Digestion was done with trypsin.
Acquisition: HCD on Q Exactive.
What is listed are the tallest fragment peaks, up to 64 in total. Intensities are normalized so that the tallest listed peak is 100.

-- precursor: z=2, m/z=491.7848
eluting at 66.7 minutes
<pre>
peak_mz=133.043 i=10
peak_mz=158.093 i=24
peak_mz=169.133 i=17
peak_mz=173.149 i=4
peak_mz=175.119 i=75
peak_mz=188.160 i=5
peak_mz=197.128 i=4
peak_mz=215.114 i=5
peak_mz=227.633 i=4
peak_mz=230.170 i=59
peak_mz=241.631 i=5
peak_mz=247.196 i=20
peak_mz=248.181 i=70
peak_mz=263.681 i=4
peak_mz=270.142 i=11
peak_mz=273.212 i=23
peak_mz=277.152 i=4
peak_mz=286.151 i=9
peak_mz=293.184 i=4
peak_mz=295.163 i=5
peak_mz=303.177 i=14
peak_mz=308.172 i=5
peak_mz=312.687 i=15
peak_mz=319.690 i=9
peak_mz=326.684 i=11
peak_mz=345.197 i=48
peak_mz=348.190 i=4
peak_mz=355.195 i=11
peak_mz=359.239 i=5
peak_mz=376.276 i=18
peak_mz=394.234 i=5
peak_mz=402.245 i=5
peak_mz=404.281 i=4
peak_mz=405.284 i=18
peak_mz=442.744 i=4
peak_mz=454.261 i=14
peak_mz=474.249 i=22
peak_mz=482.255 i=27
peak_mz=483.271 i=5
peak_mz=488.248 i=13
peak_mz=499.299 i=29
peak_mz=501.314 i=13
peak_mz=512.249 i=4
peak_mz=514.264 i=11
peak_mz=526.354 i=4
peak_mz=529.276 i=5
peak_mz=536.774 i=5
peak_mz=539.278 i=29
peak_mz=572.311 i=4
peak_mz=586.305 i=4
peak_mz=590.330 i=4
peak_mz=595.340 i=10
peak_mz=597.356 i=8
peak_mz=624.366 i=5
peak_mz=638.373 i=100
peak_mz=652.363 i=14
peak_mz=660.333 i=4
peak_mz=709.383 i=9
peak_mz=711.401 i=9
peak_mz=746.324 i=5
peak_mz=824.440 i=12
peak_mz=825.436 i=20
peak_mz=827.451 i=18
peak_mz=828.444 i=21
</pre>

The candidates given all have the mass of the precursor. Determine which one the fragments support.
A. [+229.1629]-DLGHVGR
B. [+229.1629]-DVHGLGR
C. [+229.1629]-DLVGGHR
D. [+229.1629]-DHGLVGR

Choose D, [+229.1629]-DHGLVGR. Compare the matched b and y ions: 6 for A, 5 for B, 4 for C and 9 for D.

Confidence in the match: fairly high, 90%
Fragment ions: {"y1-NH3+": 158.093, "y1+": 175.119, "y2-NH3+": 215.114, "tag ion": 230.170, "internal HGL": 308.172, "y6++": 319.690, "b4++": 326.684, "b1+": 345.197, "a2+": 454.261, "b2+": 482.255, "precursor-NH3++": 483.271, "y5+": 501.314, "b3+": 539.278, "a4+": 624.366, "y6+": 638.373, "b4+": 652.363}